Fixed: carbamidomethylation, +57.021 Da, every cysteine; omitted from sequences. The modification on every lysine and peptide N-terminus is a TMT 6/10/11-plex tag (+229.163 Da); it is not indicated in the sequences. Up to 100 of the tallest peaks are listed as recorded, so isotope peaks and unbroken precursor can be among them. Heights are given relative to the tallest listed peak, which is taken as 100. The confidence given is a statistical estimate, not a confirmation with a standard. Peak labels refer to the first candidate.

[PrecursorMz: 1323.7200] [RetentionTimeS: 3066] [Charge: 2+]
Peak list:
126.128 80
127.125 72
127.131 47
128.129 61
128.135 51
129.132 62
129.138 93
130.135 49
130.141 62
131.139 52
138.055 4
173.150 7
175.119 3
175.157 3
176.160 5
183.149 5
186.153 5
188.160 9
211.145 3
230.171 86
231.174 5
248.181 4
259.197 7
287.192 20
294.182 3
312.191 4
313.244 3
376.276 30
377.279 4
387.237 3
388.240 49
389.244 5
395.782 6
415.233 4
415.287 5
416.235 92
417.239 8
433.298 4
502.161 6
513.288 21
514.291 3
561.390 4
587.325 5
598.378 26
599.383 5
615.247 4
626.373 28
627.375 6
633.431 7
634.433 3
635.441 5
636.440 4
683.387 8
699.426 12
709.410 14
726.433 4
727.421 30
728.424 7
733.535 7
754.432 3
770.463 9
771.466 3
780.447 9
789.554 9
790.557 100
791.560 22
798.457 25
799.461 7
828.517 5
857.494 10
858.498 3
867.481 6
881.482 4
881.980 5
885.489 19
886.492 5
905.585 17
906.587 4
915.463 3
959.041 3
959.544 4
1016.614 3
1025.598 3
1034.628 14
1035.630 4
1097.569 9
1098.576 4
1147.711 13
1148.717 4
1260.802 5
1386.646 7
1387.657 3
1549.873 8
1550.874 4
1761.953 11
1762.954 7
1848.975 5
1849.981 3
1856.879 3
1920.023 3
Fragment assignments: 376.276: y1, 733.535: y2, 790.557: y3, 905.585: y4, 1034.628: y5, 1147.711: y6, 1260.802: y7, 1549.873: y9, 1761.953: y11, 881.482: y11(2+), 1848.975: y12, 1920.023: y13, 287.192: b1, 416.235: b2, 513.288: b3, 626.373: b4, 727.421: b5, 798.457: b6, 885.489: b7, 1097.569: b9, 1386.646: b11, 1856.879: b15, 1016.614: y5-H2O, 709.410: b5-H2O, 780.447: b6-H2O, 867.481: b7-H2O, 259.197: a1, 388.240: a2, 598.378: a4, 699.426: a5, 770.463: a6, 857.494: a7, 183.149: internal-PL-CO, 211.145: internal-PL, 294.182: internal-PLT-H2O, 312.191: internal-PLT, 415.287: internal-GK, 502.161: internal-PDCE, 615.247: internal-PDCEI, 230.171: cleaved tag, 126.128: tag reporter, 127.125: tag reporter, 127.131: tag reporter, 128.129: tag reporter, 128.135: tag reporter, 129.132: tag reporter, 129.138: tag reporter, 130.135: tag reporter, 130.141: tag reporter, 131.139: tag reporter, 231.174: cleaved tag isotope, 377.279: y1 isotope, 389.244: a2 isotope, 417.239: b2 isotope, 514.291: b3 isotope, 599.383: a4 isotope, 627.375: b4 isotope, 728.424: b5 isotope, 771.466: a6 isotope, 791.560: y3 isotope, 799.461: b6 isotope, 858.498: a7 isotope, 881.980: y11(2+) isotope, 886.492: b7 isotope, 906.587: y4 isotope, 1035.630: y5 isotope, 1098.576: b9 isotope, 1148.717: y6 isotope, 1387.657: b11 isotope, 1550.874: y9 isotope, 1762.954: y11 isotope, 1849.981: y12 isotope
Candidates, best first:
#1 GEPLTASPDCEIIEDGKK: 0.99
Chemical formula: C106[13C]12H195N24[15N]3O38S; Calculated monoisotopic mass: 2645.4191 Da; Mass error: +2.4 ppm; Matched intensity: 92%; Protein: Titin (Ttn, A2ASS6); Precursor neutral mass: 2645.425 Da; Order not shown by the fragments: P8-D9, C10-E11

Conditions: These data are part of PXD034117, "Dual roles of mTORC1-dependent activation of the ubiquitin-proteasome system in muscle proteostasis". Sample origin: Mus musculus. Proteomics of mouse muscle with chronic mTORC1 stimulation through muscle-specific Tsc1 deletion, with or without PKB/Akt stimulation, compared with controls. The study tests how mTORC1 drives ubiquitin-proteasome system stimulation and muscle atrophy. Digestion of the proteins employed trypsin. The instrument in this experiment was Q Exactive HF.